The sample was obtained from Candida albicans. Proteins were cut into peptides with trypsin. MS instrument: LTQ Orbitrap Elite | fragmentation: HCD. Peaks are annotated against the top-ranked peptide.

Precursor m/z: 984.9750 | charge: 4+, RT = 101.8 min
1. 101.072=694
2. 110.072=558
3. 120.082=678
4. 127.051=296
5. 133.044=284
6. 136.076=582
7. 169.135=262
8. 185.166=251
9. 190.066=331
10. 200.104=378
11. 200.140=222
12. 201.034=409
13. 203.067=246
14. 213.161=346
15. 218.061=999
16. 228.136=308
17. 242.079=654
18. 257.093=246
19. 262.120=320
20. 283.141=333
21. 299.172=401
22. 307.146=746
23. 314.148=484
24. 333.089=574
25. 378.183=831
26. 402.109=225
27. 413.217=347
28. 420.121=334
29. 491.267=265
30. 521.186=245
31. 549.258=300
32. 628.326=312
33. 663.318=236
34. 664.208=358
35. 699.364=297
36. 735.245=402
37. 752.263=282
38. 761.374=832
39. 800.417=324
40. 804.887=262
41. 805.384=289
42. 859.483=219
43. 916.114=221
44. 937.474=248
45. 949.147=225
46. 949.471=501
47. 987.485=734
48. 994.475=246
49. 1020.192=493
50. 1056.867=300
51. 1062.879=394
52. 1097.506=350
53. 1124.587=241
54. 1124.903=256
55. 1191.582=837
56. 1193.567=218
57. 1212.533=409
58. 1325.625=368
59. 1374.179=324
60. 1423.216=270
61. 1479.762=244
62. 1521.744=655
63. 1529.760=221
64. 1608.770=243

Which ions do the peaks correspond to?
307.146: y2 +C[Carbamidomethyl]K
378.183: y3 +A
491.267: y4 +I
628.326: y5 +H
699.364: y6 +A
800.417: y7 +T
937.474: y8 +H
1097.506: y9 +C[Carbamidomethyl]
549.258: y9^2
1212.533: y10 +D
1325.625: y11 +L
663.318: y11^2
1521.744: y13 +PV
761.374: y13^2
1608.770: y14 +S
804.887: y14^2
1191.582: y22^2
916.114: y25^3 +LNH
1423.216: y26^2 +V
949.147: y26^3
1479.762: y27^2 +I
218.061: b2 +GC[Carbamidomethyl]
333.089: b3 +D
420.121: b4 +S
752.263: b7 +FNA
402.109: b4-18
664.208: b6-17
735.245: b7-17
190.066: a2
185.166: int(VI-28)
200.104: int(AQ)
200.140: int(QV-28)
203.067: int(DS)
213.161: int(VI)
228.136: int(QV)
262.120: int(FN)
283.141: int(PGQ)
299.172: int(AQV)
314.148: int(NAQ)
413.217: int(NAQV)
101.072: Imm-Q
110.072: Imm-H
120.082: Imm-F
133.044: Imm-C(cam)
136.076: Imm-Y
805.384: y14^2 iso1

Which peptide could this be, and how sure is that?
{"GC[Carbamidomethyl]DSFNAQVIVLNHPGQISAGYSPVLDC[Carbamidomethyl]HTAHIAC[Carbamidomethyl]K": 0.99}

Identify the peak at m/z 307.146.
The peak at m/z 307.146 comes from y2, that is, the last 2 residues (CK), charge 1+.

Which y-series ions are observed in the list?
y2, y3, y4, y5, y6, y7, y8, y9, y10, y11, y13, y14, y22, y25, y26 and y27.